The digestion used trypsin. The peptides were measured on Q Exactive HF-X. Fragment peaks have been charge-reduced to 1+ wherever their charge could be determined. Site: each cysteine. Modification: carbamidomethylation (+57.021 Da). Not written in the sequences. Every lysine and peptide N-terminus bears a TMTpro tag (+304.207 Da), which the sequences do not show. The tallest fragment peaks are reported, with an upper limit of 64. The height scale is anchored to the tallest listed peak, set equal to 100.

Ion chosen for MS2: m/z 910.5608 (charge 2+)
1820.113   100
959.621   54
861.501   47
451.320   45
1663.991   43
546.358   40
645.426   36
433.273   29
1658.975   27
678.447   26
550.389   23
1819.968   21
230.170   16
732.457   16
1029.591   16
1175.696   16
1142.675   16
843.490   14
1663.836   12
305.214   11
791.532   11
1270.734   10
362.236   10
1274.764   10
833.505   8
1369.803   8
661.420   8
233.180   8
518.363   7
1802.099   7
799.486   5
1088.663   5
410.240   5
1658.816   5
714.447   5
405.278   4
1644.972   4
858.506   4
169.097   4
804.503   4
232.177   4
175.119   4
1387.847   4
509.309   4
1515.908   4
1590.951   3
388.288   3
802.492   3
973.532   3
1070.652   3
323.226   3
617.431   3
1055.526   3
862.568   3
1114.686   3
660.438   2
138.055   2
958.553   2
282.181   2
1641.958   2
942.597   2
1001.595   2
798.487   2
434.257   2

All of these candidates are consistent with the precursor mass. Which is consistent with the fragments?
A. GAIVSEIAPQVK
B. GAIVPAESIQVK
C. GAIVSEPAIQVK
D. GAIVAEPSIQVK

Answer: C

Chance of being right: 99%
Peaks accounted for:
- y1, 451.32
- y2, 550.39
- y3, 678.45
- y4, 791.53
- y5, 862.57
- y6, 959.62
- y7, 1088.66
- y8, 1175.70
- y9, 1274.76
- y10, 1387.85
- b1, 362.24
- b2, 433.27
- b3, 546.36
- b4, 645.43
- b5, 732.46
- b6, 861.50
- b7, 958.55
- b8, 1029.59
- b9, 1142.68
- b10, 1270.73
- b11, 1369.80
- y3-H2O, 660.44
- y3-NH3, 661.42
- y6-NH3, 942.60
- y7-H2O, 1070.65
- b5-H2O, 714.45
- b6-H2O, 843.49
- a2, 405.28
- a3, 518.36
- a4, 617.43
- a6, 833.51
- a8, 1001.60
- a9, 1114.69
- precursor, 1820.11
- int. PA, 169.10
- int. PAI, 282.18
- int. PAIQ, 410.24
- int. PAIQV, 509.31
- intact tag, 305.21